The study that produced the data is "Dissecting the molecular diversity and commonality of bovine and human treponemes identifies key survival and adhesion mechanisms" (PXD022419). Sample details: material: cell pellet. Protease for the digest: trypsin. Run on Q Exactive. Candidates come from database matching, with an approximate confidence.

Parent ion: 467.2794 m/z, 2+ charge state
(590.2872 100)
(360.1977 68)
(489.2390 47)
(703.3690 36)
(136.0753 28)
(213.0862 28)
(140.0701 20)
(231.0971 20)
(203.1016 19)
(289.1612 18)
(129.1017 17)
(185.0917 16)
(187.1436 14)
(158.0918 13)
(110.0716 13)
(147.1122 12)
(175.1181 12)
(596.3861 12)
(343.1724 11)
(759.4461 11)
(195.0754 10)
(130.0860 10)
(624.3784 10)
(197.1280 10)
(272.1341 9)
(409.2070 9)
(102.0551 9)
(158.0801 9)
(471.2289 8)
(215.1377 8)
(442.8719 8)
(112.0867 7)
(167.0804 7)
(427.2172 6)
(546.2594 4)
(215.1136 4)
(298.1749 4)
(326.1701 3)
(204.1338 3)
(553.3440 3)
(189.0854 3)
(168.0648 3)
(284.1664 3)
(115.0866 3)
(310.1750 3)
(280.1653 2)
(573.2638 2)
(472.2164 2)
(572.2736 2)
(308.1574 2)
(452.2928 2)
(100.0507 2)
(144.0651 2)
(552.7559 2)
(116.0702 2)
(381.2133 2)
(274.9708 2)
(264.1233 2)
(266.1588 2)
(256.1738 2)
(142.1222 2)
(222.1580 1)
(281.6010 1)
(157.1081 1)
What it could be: {"RVPVTAYK": "85%"}
Modified residues: none
Elemental formula: C43H72N12O11
Mass error: -0.1 ppm
Cleavages seen: 5 of 7
Observed mass: 932.544 Da
Peak annotations:
* 112.0867 = imm(R-NH3)
* 129.1017 = y1-H2O
* 130.0860 = y1-NH3
* 136.0753 = imm(Y)
* 147.1122 = y1
* 256.1738 = b2
* 310.1750 = y2
* 381.2133 = y3
* 452.2928 = b4
* 553.3440 = b5
* 596.3861 = a6
* 624.3784 = b6
* 759.4461 = y7-H2O
Probably mixed in: ETITEAGGR/2 at m/z 467.24, with y1 175.1181, b2 231.0971, y3 289.1612, y4 360.1977, y5 489.2390, y6 590.2872, y7 703.3690